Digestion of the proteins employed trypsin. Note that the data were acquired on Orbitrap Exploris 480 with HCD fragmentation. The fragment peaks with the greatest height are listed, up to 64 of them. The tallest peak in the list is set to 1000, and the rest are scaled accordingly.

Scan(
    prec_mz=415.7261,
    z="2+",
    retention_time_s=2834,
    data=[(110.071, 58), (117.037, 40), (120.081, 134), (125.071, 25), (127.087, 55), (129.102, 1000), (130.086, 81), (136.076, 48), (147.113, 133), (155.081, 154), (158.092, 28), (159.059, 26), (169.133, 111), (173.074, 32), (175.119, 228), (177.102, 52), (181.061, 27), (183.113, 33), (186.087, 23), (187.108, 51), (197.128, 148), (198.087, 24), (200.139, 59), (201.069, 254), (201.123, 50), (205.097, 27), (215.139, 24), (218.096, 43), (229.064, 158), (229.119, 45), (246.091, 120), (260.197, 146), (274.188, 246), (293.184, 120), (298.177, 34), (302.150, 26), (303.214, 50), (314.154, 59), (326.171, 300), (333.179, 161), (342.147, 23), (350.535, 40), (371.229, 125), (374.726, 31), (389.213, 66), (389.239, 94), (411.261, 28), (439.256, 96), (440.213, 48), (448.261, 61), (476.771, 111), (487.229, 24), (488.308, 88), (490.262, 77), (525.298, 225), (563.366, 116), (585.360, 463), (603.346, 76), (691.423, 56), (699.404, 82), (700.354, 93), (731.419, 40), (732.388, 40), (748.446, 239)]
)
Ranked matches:
  MNPVELK 99%
Modifications: none
Share of listed intensity explained: 46%
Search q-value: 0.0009
Precursor neutral mass: 829.438 Da
Residues whose order the peaks leave open: none
Peak assignments: 147.113 = y1; 260.197 = y2; 389.239 = y3; 488.308 = y4; 585.360 = y5; 293.184 = y5++; 699.404 = y6; 246.091 = b2; 129.102 = y1-H2O; 130.086 = y1-NH3; 371.229 = y3-H2O; 229.064 = b2-NH3; 218.096 = a2; 326.171 = PVE internal; 439.256 = PVEL internal; 440.213 = NPVE internal